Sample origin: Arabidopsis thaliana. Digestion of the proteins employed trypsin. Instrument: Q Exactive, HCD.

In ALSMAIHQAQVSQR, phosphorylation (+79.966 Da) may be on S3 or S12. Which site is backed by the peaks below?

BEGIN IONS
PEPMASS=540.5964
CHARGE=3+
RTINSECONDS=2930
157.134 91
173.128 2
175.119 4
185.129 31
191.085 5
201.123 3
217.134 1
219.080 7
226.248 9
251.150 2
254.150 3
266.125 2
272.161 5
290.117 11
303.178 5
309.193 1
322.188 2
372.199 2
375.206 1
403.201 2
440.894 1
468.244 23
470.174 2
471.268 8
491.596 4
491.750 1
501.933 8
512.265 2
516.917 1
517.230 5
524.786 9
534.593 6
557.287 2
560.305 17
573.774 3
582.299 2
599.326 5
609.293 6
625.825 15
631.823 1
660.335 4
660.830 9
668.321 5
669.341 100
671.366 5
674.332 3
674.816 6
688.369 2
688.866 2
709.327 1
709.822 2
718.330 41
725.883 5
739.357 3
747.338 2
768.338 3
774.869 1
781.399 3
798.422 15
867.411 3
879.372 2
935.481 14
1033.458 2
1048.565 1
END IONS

The modification lies on S12, hence ALSMAIHQAQVS(ph)QR. S12 fits b3 at 272.161, y10^2+ at 609.293 and y11^2+ at 674.816; the alternative, S3, fails to.

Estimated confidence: 99%
Marked peaks: a2 157.134; internal LS-28 173.128; y1 175.119; b2 185.129; internal SM-28 191.085; internal LS 201.123; internal SM 219.080; internal IH 251.150; b3-18 254.150; internal HQ 266.125; b3 272.161; internal SMA 290.117; y2 303.178; internal AIH 322.188; y3-98 372.199; a4 375.206; b4 403.201; y8-98^2+ 468.244; y3 470.174; y4-98 471.268; y13^3+ 516.917; y8^2+ 517.230; y9-98^2+ 524.786; precursor-18^3+ 534.593; y10-98^2+ 560.305; y9^2+ 573.774; y5-98 599.326; y10^2+ 609.293; y11-98^2+ 625.825; y12-98^2+ 669.341; y11^2+ 674.816; y12-18^2+ 709.327; y12-17^2+ 709.822; y12^2+ 718.330; y13-98^2+ 725.883; y6 768.338; y13^2+ 774.869; y7-98 798.422; y7-17 879.372; y8-98 935.481; y8 1033.458; y9-98 1048.565